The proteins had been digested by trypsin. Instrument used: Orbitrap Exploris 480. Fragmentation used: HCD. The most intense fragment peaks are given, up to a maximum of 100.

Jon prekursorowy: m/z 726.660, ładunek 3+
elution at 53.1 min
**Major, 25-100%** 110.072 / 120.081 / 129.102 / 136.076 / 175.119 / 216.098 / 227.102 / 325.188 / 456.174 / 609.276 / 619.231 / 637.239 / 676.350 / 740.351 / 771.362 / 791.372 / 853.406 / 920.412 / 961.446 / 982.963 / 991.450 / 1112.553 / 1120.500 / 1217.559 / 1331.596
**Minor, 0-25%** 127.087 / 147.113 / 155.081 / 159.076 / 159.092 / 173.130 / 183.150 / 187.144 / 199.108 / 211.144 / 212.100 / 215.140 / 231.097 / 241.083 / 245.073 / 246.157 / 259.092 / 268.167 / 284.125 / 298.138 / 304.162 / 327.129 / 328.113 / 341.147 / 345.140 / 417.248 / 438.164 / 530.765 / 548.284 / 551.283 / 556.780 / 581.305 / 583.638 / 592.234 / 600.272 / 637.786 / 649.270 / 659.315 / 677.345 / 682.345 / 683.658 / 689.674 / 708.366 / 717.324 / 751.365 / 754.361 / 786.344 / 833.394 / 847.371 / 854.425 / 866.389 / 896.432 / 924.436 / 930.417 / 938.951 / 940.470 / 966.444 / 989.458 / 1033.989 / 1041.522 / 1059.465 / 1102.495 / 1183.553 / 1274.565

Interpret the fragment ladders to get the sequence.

Precursor: m/z 726.660; charge: 3+; neutral mass: 2176.958 Da.

y ions read from the C-terminal end; the starting point is water plus a proton (19.018):
y1 175.119: +156.101 = R
y2 304.162: +129.043 = E
y3 417.248: +113.086 = L/I
y4 548.284: +131.036 = M
y5 676.350: +128.066 = Q
y6 791.372: +115.022 = D
y7 920.412: +129.040 = E
y8 991.450: +71.038 = A
y9 1120.500: +129.050 = E
y10 1217.559: +97.059 = P
y11 1274.565: +57.006 = G
y12 1331.596: +57.031 = G
What remains between the final y ion and the whole peptide (MH+)? 846.37 = an unassigned stretch

b ions, from the N-terminus, starting at a proton (1.007):
b2 259.092: +258.085 = possibly E + E
b ion 637.239: +378.147 = an unassigned stretch
b ion 847.371: +210.132 = a mass that would fit L/I + P

So far the sequence reads (258.085 Da)(378.147 Da)(210.132 Da)GGPEAEDQMLER, with masses in place of the unread parts. Read L as L or I.

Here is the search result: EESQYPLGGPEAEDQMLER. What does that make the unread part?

The gap of 258.085 is EE, calculated 258.085.
The gap of 378.147 is SQY, calculated 378.154.
The gap of 210.132 is PL, calculated 210.137.
Calculated mass 2176.958 Da; observed 2176.958 Da.

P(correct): 99%
Fragment matches:
  127.087 int. GP-CO
  136.076 immonium Y
  155.081 int. GP
  175.119 y1
  183.150 int. PL-CO
  199.108 int. PE-CO
  211.144 int. PL
  212.100 int. GGP
  216.098 int. SQ
  227.102 int. PE
  231.097 a2
  241.083 b2-H2O
  259.092 b2
  268.167 int. PLG
  284.125 int. GPE
  298.138 int. PEA
  304.162 y2
  325.188 int. PLGG
  327.129 int. ESQ-H2O
  328.113 b3-H2O
  341.147 int. GGPE
  345.140 int. ESQ
  417.248 y3
  456.174 b4-H2O
  548.284 y4
  551.283 int. PLGGPE
  600.272 y10-H2O++
  609.276 y10++
  619.231 b5-H2O
  637.239 b5
  637.786 y11++
  659.315 y5-NH3
  676.350 y5
  771.362 y14++
  791.372 y6
  847.371 b7
  920.412 y7
  991.450 y8
  1102.495 y9-H2O
  1120.500 y9
  1217.559 y10
  1274.565 y11
  1331.596 y12